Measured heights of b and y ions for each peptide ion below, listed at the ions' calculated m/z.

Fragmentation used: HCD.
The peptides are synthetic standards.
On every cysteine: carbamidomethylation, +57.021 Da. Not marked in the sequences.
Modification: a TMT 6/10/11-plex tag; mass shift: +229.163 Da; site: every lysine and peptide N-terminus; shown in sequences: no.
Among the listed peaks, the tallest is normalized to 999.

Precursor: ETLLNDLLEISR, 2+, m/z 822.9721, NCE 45
> m=175.119 h=999 <y_1>
> m=262.151 h=290 <y_2>
> m=359.213 h=939 <b_1>
> m=375.235 h=589 <y_3>
> m=460.260 h=829 <b_2>
> m=504.278 h=110 <y_4>
> m=573.345 h=729 <b_3>
> m=617.362 h=100 <y_5>
> m=686.429 h=400 <b_4>
> m=730.446 h=619 <y_6>
> m=800.472 h=100 <b_5>
> m=845.473 h=60 <y_7>
> m=915.498 h=819 <b_6>
> m=959.516 h=70 <y_8>
> m=1028.583 h=130 <b_7>
> m=1072.600 h=60 <y_9>
> m=1141.667 h=40 <b_8>
> m=1185.684 h=30 <y_10>
> m=1270.709 h=20 <b_9>
> m=1286.731 h=50 <y_11>

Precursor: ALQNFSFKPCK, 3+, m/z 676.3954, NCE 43
> m=301.207 h=529 <b_1>
> m=376.276 h=260 <y_1>
> m=414.291 h=330 <b_2>
> m=495.812 h=50 <y_4++>
> m=536.306 h=140 <y_2>
> m=542.350 h=280 <b_3>
> m=569.346 h=40 <y_5++>
> m=612.862 h=70 <y_6++>
> m=633.359 h=999 <y_3>
> m=656.393 h=260 <b_4>
> m=686.397 h=40 <y_7++>
> m=697.913 h=90 <b_8++>
> m=803.461 h=150 <b_5>
> m=890.493 h=150 <b_6>
> m=990.617 h=60 <y_4>
> m=1037.562 h=100 <b_7>
> m=1137.685 h=30 <y_5>
> m=1224.718 h=40 <y_6>

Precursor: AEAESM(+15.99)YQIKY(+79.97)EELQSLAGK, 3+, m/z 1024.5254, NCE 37
> m=301.207 h=470 <b_1>
> m=376.276 h=919 <y_1>
> m=430.250 h=819 <b_2>
> m=433.297 h=999 <y_2>
> m=501.287 h=370 <b_3>
> m=504.334 h=959 <y_3>
> m=602.343 h=140 <y_9++>
> m=617.418 h=420 <y_4>
> m=630.330 h=599 <b_4>
> m=704.450 h=849 <y_5>
> m=717.362 h=340 <b_5>
> m=813.434 h=110 <b_10++>
> m=832.509 h=430 <y_6>
> m=864.397 h=160 <b_6>
> m=902.487 h=250 <y_11++>
> m=945.593 h=390 <y_7>
> m=959.029 h=210 <y_12++>
> m=999.470 h=110 <b_12++>
> m=1074.636 h=260 <y_8>
> m=1104.589 h=190 <y_14++>
> m=1155.519 h=170 <b_8>
> m=1203.678 h=210 <y_9>
> m=1268.603 h=110 <b_9>
> m=1446.708 h=180 <y_10>

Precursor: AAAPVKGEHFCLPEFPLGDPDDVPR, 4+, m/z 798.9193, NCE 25
> m=272.172 h=40 <y_2>
> m=349.677 h=50 <y_6++>
> m=371.240 h=70 <y_3>
> m=372.244 h=10 <b_2>
> m=440.599 h=30 <b_9+++>
> m=486.267 h=30 <y_4>
> m=489.622 h=40 <b_10+++>
> m=540.770 h=579 <y_10++>
> m=542.966 h=200 <b_11+++>
> m=580.660 h=639 <b_12+++>
> m=591.866 h=20 <b_8++>
> m=613.011 h=40 <b_13+++>
> m=614.304 h=230 <y_11++>
> m=656.026 h=539 <b_14+++>
> m=660.395 h=70 <b_9++>
> m=698.347 h=340 <y_6>
> m=705.048 h=999 <b_15+++>
> m=727.352 h=280 <y_13++>
> m=733.930 h=60 <b_10++>
> m=737.399 h=100 <b_16+++>
> m=775.094 h=210 <b_17+++>
> m=783.894 h=30 <y_14++>
> m=794.101 h=60 <b_18+++>
> m=813.374 h=60 <y_7>
> m=813.945 h=110 <b_11++>
> m=832.443 h=240 <b_19+++>
> m=870.487 h=500 <b_12++>
> m=903.137 h=20 <b_21+++>
> m=941.479 h=50 <b_22+++>
> m=974.502 h=30 <b_23+++>
> m=983.535 h=320 <b_14++>
> m=1057.069 h=579 <b_15++>
> m=1080.532 h=709 <y_10>
> m=1227.600 h=90 <y_11>
> m=1248.161 h=30 <b_19++>
> m=1356.643 h=20 <y_12>
> m=1453.696 h=180 <y_13>

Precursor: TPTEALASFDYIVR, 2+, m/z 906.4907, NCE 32
> m=175.119 h=240 <y_1>
> m=274.187 h=30 <y_2>
> m=331.218 h=999 <b_1>
> m=387.271 h=20 <y_3>
> m=529.318 h=40 <b_3>
> m=550.335 h=749 <y_4>
> m=658.361 h=160 <b_4>
> m=665.362 h=30 <y_5>
> m=729.398 h=140 <b_5>
> m=741.385 h=50 <y_13++>
> m=812.430 h=40 <y_6>
> m=842.482 h=170 <b_6>
> m=899.462 h=120 <y_7>
> m=913.519 h=140 <b_7>
> m=970.499 h=170 <y_8>
> m=1000.551 h=50 <b_8>
> m=1083.583 h=100 <y_9>
> m=1147.620 h=10 <b_9>
> m=1154.620 h=160 <y_10>
> m=1262.647 h=340 <b_10>
> m=1283.663 h=60 <y_11>
> m=1384.711 h=50 <y_12>
> m=1425.710 h=60 <b_11>
> m=1481.763 h=869 <y_13>
> m=1538.794 h=60 <b_12>
> m=1637.862 h=60 <b_13>

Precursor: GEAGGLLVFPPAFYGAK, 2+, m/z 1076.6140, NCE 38
> m=287.192 h=110 <b_1>
> m=376.276 h=500 <y_1>
> m=416.234 h=400 <b_2>
> m=447.313 h=200 <y_2>
> m=487.271 h=210 <b_3>
> m=504.334 h=519 <y_3>
> m=540.308 h=140 <y_8++>
> m=544.293 h=160 <b_4>
> m=601.314 h=470 <b_5>
> m=667.398 h=300 <y_4>
> m=714.398 h=849 <b_6>
> m=814.466 h=180 <y_5>
> m=827.482 h=999 <b_7>
> m=885.503 h=70 <y_6>
> m=926.551 h=739 <b_8>
> m=982.556 h=230 <y_7>
> m=1073.619 h=360 <b_9>
> m=1079.609 h=839 <y_8>
> m=1226.677 h=200 <y_9>
> m=1325.745 h=50 <y_10>
> m=1438.830 h=20 <y_11>

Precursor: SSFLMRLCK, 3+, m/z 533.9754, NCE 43
> m=317.202 h=210 <b_1>
> m=376.276 h=480 <y_1>
> m=403.249 h=30 <y_4++>
> m=404.234 h=460 <b_2>
> m=476.268 h=180 <b_6++>
> m=525.312 h=80 <y_6++>
> m=536.306 h=839 <y_2>
> m=551.303 h=999 <b_3>
> m=598.846 h=50 <y_7++>
> m=612.825 h=30 <b_8++>
> m=642.362 h=80 <y_8++>
> m=649.390 h=480 <y_3>
> m=664.387 h=709 <b_4>
> m=795.427 h=150 <b_5>

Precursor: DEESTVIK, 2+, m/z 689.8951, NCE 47
> m=345.197 h=999 <b_1>
> m=376.276 h=889 <y_1>
> m=474.240 h=549 <b_2>
> m=489.360 h=440 <y_2>
> m=588.428 h=120 <y_3>
> m=603.282 h=490 <b_3>
> m=689.476 h=50 <y_4>
> m=690.314 h=420 <b_4>
> m=776.508 h=60 <y_5>
> m=791.362 h=500 <b_5>
> m=890.430 h=150 <b_6>
> m=905.551 h=10 <y_6>
> m=1003.515 h=40 <b_7>
> m=1034.593 h=20 <y_7>